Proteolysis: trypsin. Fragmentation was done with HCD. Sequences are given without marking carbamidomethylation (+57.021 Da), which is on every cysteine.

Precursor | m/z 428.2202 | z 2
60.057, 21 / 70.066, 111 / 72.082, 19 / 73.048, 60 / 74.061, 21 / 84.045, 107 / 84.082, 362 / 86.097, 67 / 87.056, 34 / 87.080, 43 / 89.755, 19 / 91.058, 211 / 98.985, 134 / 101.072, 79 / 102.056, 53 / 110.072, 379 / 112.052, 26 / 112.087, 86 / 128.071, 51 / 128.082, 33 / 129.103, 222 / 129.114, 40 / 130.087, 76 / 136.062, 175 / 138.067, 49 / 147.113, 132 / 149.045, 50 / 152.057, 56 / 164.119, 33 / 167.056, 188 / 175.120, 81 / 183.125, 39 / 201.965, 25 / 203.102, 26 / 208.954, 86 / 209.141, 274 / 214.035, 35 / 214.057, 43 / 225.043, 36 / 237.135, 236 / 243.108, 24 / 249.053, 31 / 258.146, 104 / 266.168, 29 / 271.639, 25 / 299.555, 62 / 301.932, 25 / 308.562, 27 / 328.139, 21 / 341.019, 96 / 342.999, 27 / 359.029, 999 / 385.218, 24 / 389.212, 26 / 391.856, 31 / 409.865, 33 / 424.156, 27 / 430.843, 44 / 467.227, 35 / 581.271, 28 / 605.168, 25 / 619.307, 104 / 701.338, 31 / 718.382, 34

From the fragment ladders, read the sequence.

The precursor appears at m/z 428.2202 with charge 2+; its neutral mass is 854.426 Da.

Start at 19.018 (water plus a proton) and follow the y series from the C-terminus:
y1 147.113: +128.095 = K
y3 389.212: +242.099 = a gap that fits N + Q (order open)
y5 619.307: +230.095 = a gap that fits E + T, or M + V (order open)
y6 718.382: +99.075 = V
Last y -> MH+ (whole peptide): 137.05 = H

From a start of one proton (1.007), the b ions read from the N-terminal end:
b2 237.135: +236.128 = a gap that fits H + V (order open)
b4 467.227: +230.092 = a gap that fits E + T, or M + V (order open)
b5 581.271: +114.044 = N
Step from the final b ion to the whole peptide (MH+ - H2O): 256.15 = a gap that fits K + Q (order open)

Joining the ladders at b 581.271 and y 147.113: 128.06 = Q

Combined: HV(230.092 Da)NQK. These steps give only the mass of each gap.

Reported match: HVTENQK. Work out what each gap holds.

230.092 Da is TE, whose residues add up to 230.090.
The peptide's calculated mass is 854.425 Da.

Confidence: 98%
Peak identities:
* 72.082 = imm(V)
* 74.061 = imm(T)
* 84.045 = imm(E-18)
* 84.082 = imm(K-17)
* 87.056 = imm(N)
* 101.072 = imm(Q)
* 102.056 = imm(E)
* 110.072 = imm(H)
* 129.103 = y1-18
* 130.087 = y1-17
* 147.113 = y1
* 209.141 = a2
* 237.135 = b2
* 258.146 = y2-17
* 389.212 = y3
* 467.227 = b4
* 581.271 = b5
* 619.307 = y5
* 718.382 = y6